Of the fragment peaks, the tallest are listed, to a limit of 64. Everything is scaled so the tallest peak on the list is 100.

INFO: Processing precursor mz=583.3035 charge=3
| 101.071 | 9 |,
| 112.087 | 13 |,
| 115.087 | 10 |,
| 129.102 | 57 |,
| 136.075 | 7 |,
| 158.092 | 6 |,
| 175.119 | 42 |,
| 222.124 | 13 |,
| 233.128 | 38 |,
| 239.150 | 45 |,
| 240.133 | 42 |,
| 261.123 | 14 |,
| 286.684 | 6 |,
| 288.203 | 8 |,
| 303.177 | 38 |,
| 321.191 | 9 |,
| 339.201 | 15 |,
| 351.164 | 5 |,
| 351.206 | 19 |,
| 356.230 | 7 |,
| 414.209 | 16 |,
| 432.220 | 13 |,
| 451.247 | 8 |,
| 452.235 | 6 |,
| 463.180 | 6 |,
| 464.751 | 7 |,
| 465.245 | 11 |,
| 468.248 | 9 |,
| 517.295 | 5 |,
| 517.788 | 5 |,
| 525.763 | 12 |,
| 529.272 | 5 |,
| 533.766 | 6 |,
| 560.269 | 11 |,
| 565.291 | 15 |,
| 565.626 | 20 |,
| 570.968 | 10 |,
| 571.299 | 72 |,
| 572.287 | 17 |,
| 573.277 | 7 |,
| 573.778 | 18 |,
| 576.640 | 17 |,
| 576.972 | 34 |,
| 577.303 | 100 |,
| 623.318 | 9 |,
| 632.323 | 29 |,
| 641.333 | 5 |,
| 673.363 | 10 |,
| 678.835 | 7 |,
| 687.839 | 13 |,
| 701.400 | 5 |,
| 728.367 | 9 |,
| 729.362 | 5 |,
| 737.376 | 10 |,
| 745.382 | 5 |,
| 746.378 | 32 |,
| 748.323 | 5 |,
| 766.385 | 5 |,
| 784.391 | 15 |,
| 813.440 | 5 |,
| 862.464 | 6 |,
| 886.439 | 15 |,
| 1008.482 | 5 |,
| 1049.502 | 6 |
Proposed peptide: QKVEPLRAELQEGAR with an aluminium ion in place of three protons (+23.958 Da) (unlocalised) 90%
Protein: Apolipoprotein A-I (APOA1, P02647) | Residues: 141-155 | Neutral mass: 1746.889 Da
Fragment assignments: a1 (101.07), imm(R-NH3) (112.09), y1-NH3 (158.09), y1 (175.12), b2-H2O (239.15), b2-NH3 (240.13), y3 (303.18), b3-NH3 (339.20), b3 (356.23), y4-H2O (414.21), y4 (432.22), b8-H2O 2+ (464.75), b8-NH3 2+ (465.25), b9-H2O 2+ (529.27), precursor-H2O 3+ (577.30), y6 (673.36), y12-H2O 2+ (687.84), y13-H2O 2+ (737.38), y13 2+ (746.38), y7-H2O (784.39)

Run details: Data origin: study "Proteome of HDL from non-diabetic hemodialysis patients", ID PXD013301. The sample material stems from Homo sapiens. Recorded for this sample: material: HDL from plasma; clinical group: healthy control (potential kidney donor). The protease used was trypsin. MS/MS acquired on Q Exactive.